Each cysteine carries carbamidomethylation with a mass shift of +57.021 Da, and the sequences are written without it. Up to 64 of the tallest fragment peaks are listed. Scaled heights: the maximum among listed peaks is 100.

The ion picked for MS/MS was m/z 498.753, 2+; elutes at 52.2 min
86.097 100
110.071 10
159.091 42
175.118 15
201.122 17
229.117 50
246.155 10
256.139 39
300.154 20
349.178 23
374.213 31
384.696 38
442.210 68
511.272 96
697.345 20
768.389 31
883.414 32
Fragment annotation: 86.097 (Imm-L/I) | 511.272 (y4) | 442.210 (y7++) | 229.117 (b2) | 159.091 (Imm-W) | 256.139 (y4++) | 384.696 (y6++) | 883.414 (y7) | 374.213 (y3) | 768.389 (y6) | 349.178 (y5++) | 697.345 (y5) | 300.154 (b3) | 201.122 (a2) | 175.118 (y1) | 110.071 (Imm-H) | 246.155 (y2)
Proposed peptides:
- IDAWHQAR (high, 99%)
Modifications: none; From protein: Malate synthase G (glcB, Q88QX8); Location: 64-71; Taxon: Pseudomonas putida; Measured neutral mass: 995.491 Da

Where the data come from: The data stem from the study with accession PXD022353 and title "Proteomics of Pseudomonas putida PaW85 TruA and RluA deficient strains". The analysed material came from Pseudomonas putida KT2440. Cleaved with trypsin. Instrument for these spectra: LTQ Orbitrap XL.